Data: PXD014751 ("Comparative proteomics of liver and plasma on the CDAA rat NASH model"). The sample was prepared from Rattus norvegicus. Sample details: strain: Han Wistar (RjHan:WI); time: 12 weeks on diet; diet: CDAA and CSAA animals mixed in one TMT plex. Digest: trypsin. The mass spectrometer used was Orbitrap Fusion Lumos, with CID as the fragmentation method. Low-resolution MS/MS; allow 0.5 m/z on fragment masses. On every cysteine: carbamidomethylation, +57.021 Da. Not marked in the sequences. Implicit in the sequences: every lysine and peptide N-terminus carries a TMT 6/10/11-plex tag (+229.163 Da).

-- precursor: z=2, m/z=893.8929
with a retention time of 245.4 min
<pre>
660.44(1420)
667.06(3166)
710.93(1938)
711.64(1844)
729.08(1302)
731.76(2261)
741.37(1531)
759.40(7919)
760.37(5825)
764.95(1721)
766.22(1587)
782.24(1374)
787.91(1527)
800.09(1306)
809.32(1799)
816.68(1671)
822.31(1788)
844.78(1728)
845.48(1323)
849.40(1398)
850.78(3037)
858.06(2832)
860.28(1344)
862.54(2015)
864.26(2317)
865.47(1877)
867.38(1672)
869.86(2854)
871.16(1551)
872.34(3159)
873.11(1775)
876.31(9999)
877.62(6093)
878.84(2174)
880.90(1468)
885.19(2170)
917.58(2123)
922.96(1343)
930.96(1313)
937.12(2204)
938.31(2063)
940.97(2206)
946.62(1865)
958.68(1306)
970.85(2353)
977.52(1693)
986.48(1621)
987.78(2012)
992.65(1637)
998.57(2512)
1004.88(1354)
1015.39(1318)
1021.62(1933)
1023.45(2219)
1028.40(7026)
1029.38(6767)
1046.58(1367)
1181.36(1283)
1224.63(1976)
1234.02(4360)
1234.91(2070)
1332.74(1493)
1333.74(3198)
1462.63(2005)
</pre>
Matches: {"WDEVPDDFVECF": 0.60, "none of these": 0.40}
Neutral mass: 1785.771 Da
Fragment matches: 660.44 b3; 741.37 b4-H2O; 759.40 b4; 885.19 p-H2O^2; 1028.40 y8; 1332.74 b9